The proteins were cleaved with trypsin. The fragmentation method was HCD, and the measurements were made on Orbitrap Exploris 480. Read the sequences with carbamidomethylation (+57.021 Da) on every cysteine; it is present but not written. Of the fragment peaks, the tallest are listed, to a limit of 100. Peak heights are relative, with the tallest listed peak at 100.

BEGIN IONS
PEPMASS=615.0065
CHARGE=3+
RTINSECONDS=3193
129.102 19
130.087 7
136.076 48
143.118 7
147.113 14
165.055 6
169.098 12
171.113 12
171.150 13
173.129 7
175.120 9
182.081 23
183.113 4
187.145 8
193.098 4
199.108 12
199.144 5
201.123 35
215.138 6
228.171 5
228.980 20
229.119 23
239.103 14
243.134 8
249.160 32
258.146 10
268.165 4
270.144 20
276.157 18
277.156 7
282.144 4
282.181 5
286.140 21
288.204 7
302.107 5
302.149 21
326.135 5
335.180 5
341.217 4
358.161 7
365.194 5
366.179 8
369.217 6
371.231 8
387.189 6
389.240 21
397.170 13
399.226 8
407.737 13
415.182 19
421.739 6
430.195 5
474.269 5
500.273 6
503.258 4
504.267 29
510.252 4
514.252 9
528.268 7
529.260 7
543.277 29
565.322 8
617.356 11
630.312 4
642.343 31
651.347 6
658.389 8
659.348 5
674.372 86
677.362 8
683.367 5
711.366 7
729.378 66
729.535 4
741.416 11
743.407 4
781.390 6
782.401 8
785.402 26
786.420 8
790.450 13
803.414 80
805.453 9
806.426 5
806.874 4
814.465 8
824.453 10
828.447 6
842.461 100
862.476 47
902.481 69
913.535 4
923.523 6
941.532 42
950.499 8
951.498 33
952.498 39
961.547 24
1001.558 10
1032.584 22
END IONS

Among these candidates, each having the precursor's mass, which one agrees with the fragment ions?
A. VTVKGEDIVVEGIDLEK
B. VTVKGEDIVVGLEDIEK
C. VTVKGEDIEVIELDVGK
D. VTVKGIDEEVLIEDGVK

A (VTVKGEDIVVEGIDLEK). Matched b and y ions per candidate: 15 for A, 13 for B, 7 for C and 5 for D.

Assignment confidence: near certain, 99%
Ion assignments: 129.102 is y1-H2O, 130.087 is y1-NH3, 143.118 is int. GI-CO, 147.113 is y1, 171.113 is int. GI, 171.150 is int. VV-CO, 173.129 is a2, 183.113 is b2-H2O, 199.144 is int. VV, 201.123 is b2, 215.138 is int. LE-CO, 228.171 is int. VK, 229.119 is int. DI, 243.134 is int. LE, 258.146 is y2-H2O, 276.157 is y2, 282.181 is b3-H2O, 286.140 is int. VEG, 358.161 is int. EDI, 365.194 is b7^2+, 371.231 is y3-H2O, 389.240 is y3, 399.226 is int. VEGI, 415.182 is int. GEDI, 421.739 is b8^2+, 430.195 is int. KGED, 504.267 is y4, 617.356 is y5, 674.372 is y6, 711.366 is b7-H2O, 729.378 is b7, 785.402 is y7-H2O, 803.414 is y7, 814.465 is a8, 824.453 is b8-H2O, 842.461 is b8, 902.481 is y8, 913.535 is a9, 923.523 is b9-H2O, 941.532 is b9, 1001.558 is y9
Likely interfering peptide: TPAVGFAIGIER [z=2] - 175.120 is y1, 199.108 is b2, 270.144 is b3, 474.269 is y4, 658.389 is y6, 805.453 is y7, 862.476 is y8, 961.547 is y9, 1032.584 is y10